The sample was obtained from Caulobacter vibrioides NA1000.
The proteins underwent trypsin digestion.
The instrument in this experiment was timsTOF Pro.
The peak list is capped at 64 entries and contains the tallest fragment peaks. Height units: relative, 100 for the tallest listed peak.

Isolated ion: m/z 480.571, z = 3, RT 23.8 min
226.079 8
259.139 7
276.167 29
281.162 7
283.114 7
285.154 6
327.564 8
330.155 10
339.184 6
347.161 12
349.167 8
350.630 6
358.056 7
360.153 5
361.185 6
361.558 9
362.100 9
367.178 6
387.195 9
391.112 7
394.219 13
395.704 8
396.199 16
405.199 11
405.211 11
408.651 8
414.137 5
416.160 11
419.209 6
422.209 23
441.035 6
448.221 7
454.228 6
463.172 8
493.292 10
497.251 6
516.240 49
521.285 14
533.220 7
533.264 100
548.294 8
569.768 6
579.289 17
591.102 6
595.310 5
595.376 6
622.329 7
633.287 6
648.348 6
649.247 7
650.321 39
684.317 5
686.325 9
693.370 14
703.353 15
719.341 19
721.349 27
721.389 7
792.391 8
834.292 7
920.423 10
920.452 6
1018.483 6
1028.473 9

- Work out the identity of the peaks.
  {"y_2": 276.167, "y_3": 405.211, "y_4": 533.264, "y_5": 719.341, "y_8": 1018.483, "b_3": 285.154, "b_4": 422.209, "b_5": 521.285, "b_6": 650.321, "b_7": 721.349, "b_7++": 361.185, "b_8++": 454.228, "b_11++": 633.287, "y_2-NH3": 259.139, "y_3-H2O": 387.195, "y_4-NH3": 516.240, "y_9-NH3++": 569.768, "b_7-H2O": 703.353, "a_4": 394.219, "a_6": 622.329}

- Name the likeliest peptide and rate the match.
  {"ANVHVEAWQETR": "confident, 99%"}

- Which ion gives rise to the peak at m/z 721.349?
  m/z 721.349 is identified as b_7, representing the first 7 residues (ANVHVEA), charge 1+.

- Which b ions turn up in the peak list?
  b3, b4, b5, b6, b7, b8 and b11.

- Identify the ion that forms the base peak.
  The ion y_4 accounts for m/z 533.264: the last 4 residues (QETR), charge 1+.